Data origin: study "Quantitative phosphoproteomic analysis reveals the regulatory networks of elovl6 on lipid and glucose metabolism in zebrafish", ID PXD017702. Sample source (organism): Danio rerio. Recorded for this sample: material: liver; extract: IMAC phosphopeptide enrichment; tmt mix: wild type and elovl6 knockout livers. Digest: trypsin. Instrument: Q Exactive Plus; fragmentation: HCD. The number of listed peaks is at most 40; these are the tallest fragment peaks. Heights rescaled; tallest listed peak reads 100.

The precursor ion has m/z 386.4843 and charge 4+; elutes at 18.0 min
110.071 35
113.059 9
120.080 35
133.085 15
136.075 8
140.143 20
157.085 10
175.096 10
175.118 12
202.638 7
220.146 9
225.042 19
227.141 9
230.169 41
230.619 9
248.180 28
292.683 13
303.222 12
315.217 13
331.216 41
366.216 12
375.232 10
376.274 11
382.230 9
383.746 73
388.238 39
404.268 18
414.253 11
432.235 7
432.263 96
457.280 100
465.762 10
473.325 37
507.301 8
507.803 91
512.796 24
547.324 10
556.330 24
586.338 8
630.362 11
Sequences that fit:
- [+229.1629]-TTPTFHRPK[+229.1629] (firm, 99%)
Mass error: -0.2 ppm
Share of listed intensity explained: 69%
Backbone bonds with an ion: 8 of 8
Neutral mass: 1541.908 Da
Residues the ladder does not order: none
Assignments: imm(H) 110.071 | imm(F) 120.080 | whole tag 230.169 | a1 303.222 | y3^2+ 315.217 | b1 331.216 | y4-17^2+ 375.232 | y1 376.274 | y4^2+ 383.746 | a2 404.268 | b2-18 414.253 | b2 432.263 | y5^2+ 457.280 | y2 473.325 | y6^2+ 507.803 | y7-18^2+ 547.324 | y7^2+ 556.330 | b4 630.362